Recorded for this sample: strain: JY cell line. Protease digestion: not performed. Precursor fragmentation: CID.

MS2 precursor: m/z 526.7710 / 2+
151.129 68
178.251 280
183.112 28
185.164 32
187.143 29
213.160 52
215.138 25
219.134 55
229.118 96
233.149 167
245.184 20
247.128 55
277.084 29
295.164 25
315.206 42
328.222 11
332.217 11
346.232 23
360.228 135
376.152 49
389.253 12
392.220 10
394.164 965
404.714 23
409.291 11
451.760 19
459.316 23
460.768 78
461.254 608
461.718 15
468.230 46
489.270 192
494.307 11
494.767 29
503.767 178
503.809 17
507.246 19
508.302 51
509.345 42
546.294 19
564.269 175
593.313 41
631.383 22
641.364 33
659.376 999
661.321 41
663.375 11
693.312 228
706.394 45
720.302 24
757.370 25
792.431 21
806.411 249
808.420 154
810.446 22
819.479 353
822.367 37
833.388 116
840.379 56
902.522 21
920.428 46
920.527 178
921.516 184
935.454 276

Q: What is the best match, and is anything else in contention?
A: LVFEGIM[Oxidation]EV, near certain, 99%

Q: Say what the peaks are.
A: 659.376 = b6, 394.164 = y3, 935.454 = b8, 806.411 = b7, 693.312 = y6, 489.270 = b4, 564.269 = y5, 360.228 = b3, 229.118 = y2-18, 840.379 = y7, 247.128 = y2, 213.160 = b2, 376.152 = y3-18, 822.367 = y7-18, 641.364 = b6-18, 185.164 = a2, 277.084 = int(M[Oxidation]E), 494.767 = prec-64^2, 631.383 = a6, 507.246 = y4, 546.294 = b5
Another precursor seems to contribute: KLFGM[Oxidation]IITI/2 at m/z 526.31, with 233.149 = y2, 346.232 = y3, 389.253 = b3, 459.316 = y4, 593.313 = b5, 663.375 = y6, 706.394 = b6, 810.446 = y7, 819.479 = b7, 920.527 = b8